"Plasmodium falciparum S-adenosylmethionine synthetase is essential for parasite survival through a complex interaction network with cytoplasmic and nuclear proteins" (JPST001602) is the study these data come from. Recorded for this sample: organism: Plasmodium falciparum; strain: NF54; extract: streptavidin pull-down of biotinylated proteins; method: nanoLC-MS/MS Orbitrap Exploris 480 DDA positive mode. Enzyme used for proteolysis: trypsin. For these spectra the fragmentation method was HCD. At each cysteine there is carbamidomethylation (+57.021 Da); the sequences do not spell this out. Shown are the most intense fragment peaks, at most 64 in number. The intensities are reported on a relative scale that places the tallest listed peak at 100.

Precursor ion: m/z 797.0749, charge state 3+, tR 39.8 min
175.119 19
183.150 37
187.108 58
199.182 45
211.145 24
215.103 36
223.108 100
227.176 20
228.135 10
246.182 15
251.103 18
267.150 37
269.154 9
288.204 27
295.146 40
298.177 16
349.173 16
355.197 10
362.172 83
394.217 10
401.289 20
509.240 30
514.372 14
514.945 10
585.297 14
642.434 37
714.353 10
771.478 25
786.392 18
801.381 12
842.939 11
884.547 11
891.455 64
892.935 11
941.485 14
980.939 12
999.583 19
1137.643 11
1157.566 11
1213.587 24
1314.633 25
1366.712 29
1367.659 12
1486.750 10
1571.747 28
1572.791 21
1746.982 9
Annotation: y3 +SDK at 349.173, y5 +HV at 585.297, y6 +E at 714.353, y7 +S at 801.381, y11 at 1213.587, y12 +T at 1314.633, y15 +SGL at 1571.747, y15 2+ at 786.392, y16 2+ +I at 842.939, y17 2+ +P at 891.455, b2 +DV at 215.103, b3 +F at 362.172, b4 +F at 509.240, a2 at 187.108, internal-PIS at 298.177, internal-PISG at 355.197, internal-VFF at 394.217
Candidate: DVFFVPISGLTGQNLSEHVSDK
Probability correct: 0.99
Mass error: +2.8 ppm | Matched intensity: 41% | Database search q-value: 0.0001 | Precursor neutral mass: 2388.203 Da